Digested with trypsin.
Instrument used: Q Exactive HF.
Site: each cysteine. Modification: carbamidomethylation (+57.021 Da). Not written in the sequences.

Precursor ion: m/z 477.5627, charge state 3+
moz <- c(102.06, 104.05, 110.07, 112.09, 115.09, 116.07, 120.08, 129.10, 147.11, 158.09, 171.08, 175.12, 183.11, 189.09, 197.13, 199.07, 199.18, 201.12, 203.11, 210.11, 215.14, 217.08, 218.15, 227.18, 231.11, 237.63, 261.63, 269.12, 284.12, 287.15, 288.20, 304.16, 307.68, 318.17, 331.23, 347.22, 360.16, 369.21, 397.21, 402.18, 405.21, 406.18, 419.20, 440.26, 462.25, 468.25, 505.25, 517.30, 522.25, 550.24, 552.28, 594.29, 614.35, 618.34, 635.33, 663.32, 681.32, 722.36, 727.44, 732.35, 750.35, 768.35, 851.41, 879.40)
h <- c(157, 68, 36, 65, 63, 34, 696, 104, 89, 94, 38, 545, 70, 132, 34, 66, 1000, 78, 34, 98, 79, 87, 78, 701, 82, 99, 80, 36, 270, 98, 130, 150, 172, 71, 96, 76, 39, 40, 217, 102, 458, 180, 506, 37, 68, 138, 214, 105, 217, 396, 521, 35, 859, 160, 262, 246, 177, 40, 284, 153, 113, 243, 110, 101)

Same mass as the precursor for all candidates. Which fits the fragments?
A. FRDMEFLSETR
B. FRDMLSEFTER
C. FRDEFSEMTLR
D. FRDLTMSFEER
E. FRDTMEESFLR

Option B. Matched b and y ions by option: 6 for A, 12 for B, 4 for C, 5 for D and 4 for E.

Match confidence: 0.99
Identified fragments: 102.06 Imm-E; 104.05 Imm-M; 112.09 Imm-R-17; 120.08 Imm-F; 158.09 y1-17; 175.12 y1; 183.11 int(LS-18); 189.09 int(SE-28); 199.07 int(SE-18); 201.12 int(LS); 203.11 y3^2+; 210.11 b3^2+; 217.08 int(SE); 287.15 b2-17; 304.16 y2; 360.16 int(DML); 402.18 b3-17; 405.21 y3; 419.20 b3; 522.25 a4; 550.24 b4; 552.28 y4; 635.33 a5; 663.32 b5; 681.32 y5; 732.35 b6-18; 768.35 y6; 851.41 a7; 879.40 b7